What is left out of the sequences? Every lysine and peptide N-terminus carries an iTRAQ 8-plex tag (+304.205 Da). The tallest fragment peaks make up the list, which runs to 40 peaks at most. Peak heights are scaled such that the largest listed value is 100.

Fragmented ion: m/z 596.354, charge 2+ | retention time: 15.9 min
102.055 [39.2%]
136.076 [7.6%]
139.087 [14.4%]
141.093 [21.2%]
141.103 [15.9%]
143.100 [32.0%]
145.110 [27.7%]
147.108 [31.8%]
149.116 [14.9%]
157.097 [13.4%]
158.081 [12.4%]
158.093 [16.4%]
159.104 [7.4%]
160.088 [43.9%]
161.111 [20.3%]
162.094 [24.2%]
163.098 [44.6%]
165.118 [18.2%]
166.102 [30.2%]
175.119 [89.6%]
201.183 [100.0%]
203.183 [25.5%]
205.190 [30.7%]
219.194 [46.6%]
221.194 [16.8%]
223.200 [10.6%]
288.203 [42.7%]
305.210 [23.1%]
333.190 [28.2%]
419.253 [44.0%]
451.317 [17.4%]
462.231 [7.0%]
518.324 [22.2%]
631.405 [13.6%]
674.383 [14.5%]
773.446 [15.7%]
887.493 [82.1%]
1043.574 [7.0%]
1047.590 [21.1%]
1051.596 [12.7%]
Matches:
* NVLVESAR	99%
Mods: only the fixed ones; Calculated monoisotopic mass: 1190.6926 Da; Share of listed intensity explained: 26%; Backbone bonds with an ion: 6 of 7; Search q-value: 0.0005
What each peak is: immonium E = 102.055, y1-NH3 = 158.093, y1 = 175.119, y3 = 333.190, b1 = 419.253, y4 = 462.231, b2 = 518.324, b3 = 631.405, y6 = 674.383, y7 = 773.446

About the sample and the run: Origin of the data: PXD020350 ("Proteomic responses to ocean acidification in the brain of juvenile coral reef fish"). The sample was sourced from Acanthochromis polyacanthus. Sample details: material: whole brain; time: juvenile, 5 weeks old; extract: protein, tryptic peptides, SCX fractionated; mixed channels: control and elevated CO2 (short-term, long-term, inter-generational) for sensitive and tolerant parental phenotypes. The digestion used trypsin. Spectrometer: Q Exactive HF.